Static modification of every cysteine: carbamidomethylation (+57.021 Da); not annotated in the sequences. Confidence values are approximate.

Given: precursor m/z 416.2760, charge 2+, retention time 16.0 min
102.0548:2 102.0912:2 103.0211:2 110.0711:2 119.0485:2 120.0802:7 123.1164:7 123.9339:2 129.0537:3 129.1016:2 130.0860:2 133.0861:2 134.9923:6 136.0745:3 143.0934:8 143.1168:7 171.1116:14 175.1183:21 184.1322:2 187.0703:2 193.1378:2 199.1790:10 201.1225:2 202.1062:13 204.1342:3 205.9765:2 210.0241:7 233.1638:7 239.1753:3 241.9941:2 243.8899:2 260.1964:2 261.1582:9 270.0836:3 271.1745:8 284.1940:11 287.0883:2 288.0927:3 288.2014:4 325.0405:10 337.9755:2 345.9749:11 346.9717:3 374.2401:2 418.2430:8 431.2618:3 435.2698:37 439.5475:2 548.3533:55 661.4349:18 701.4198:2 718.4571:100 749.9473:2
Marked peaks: 120.08 -> imm. F; 143.12 -> a2+; 171.11 -> b2+; 175.12 -> y1+; 233.16 -> int. IF-CO; 261.16 -> int. IF; 271.17 -> y2-NH3+; 284.19 -> b3+; 288.20 -> y2+; 374.24 -> int. IIF; 418.24 -> y3-NH3+; 431.26 -> int. GIIF; 435.27 -> y3+; 548.35 -> y4+; 661.43 -> y5+; 718.46 -> y6+
Best candidate: IGIIFIR
Estimated probability: 0.99
Mods: none
Monoisotopic mass: 830.5378 Da
Explained intensity: 70%
Bonds covered: 6 of 6
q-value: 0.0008
Taxon: Dictyostelium discoideum
Residues whose order the peaks leave open: none

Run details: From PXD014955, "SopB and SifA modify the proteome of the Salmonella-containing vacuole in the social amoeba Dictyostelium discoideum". Species listed for the study: Dictyostelium discoideum and Salmonella enterica subsp. enterica serovar Typhimurium str. 14028S. Sample conditions: fraction: gel slice 5. The sample was digested using trypsin. Instrument: Q Exactive; fragmentation: HCD.